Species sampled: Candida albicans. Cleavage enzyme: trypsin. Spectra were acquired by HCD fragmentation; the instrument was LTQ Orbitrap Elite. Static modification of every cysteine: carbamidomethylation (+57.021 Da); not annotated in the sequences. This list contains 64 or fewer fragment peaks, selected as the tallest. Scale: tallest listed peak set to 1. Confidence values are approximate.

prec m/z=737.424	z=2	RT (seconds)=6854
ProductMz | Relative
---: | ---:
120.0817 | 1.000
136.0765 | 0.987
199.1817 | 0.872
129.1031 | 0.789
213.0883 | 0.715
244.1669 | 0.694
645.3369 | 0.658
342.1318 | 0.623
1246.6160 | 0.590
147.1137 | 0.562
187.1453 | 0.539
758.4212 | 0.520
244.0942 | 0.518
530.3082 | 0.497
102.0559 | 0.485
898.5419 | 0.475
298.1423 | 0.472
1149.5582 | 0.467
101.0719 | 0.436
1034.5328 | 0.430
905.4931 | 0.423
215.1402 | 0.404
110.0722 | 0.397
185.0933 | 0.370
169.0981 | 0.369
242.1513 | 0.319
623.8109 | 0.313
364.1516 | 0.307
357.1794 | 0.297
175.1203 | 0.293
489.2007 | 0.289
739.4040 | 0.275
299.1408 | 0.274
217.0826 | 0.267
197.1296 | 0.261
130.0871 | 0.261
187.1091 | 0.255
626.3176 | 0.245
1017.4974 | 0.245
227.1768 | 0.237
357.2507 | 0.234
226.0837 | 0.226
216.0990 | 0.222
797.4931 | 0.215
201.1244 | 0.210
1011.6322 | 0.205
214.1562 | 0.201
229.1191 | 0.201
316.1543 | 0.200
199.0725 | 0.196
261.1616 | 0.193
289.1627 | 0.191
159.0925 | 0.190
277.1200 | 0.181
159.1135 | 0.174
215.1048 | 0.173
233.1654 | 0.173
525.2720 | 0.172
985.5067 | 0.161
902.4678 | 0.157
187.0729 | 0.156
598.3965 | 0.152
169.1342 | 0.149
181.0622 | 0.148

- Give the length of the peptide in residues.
  13 residues.

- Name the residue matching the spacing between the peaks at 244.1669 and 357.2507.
  Observed 113.0838, residue mass 113.0841, matched to leucine or isoleucine (L/I).

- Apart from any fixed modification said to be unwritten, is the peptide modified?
  No, nothing to report.

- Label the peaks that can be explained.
  147.1137 [y1+], 244.1669 [y2+], 357.2507 [y3+], 598.3965 [y5+], 797.4931 [y7+], 898.5419 [y8+], 1011.6322 [y9+], 187.1091 [b2+], 316.1543 [b3+], 129.1031 [y1-H2O+], 130.0871 [y1-NH3+], 169.0981 [b2-H2O+], 298.1423 [b3-H2O+], 159.1135 [a2+], 364.1516 [internal-SEF], 101.0719 [imm(Q)], 102.0559 [imm(E)], 120.0817 [imm(F)]

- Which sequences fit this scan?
  VSEFLTAQLQLPK
Confidence: almost certain, 99%
Likely also present: LIPDEFIDQINR, 2+, precursor 736.90. Ions: 175.1203 [y1+], 227.1768 [b2+], 289.1627 [y2+], 530.3082 [y4+], 645.3369 [y5+], 758.4212 [y6+], 905.4931 [y7+], 1034.5328 [y8+], 1149.5582 [y9+], 1246.6160 [y10+]